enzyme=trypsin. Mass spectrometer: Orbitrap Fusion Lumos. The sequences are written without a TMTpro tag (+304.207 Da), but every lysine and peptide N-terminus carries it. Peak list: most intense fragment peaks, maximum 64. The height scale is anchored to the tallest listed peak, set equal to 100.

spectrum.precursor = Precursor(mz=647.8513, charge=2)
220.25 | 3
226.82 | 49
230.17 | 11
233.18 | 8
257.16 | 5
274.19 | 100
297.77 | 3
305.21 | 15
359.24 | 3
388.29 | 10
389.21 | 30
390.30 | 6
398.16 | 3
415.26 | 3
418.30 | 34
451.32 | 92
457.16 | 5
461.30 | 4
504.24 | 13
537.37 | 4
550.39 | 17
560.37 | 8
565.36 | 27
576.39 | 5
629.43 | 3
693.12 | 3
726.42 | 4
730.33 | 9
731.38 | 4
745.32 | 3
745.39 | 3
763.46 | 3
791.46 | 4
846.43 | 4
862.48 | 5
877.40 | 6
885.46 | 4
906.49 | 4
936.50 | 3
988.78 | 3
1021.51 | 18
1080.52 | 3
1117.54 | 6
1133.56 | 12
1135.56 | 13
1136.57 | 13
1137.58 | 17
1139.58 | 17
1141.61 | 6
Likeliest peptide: LFPEN[Deamidated]DVR, 99%
Calculated monoisotopic mass: 1293.6890 Da
Mass error: -0.7 ppm
Bond coverage: 5 of 7
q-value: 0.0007
Organism: Bdellovibrio bacteriovorus
Order taken from the database: P3-E4, V7-R8
Peaks accounted for: y2 at 274.19, b1 at 418.30, y3 at 389.21, b2 at 565.36, b6 at 1021.51, tag ion at 305.21, y4 at 504.24, y6 at 730.33, a1 at 390.30, y7 at 877.40, PEN[Deamidated]D internal at 457.16, y2-NH3 at 257.16, b5 at 906.49, a2 at 537.37, b4 at 791.46, a4 at 763.46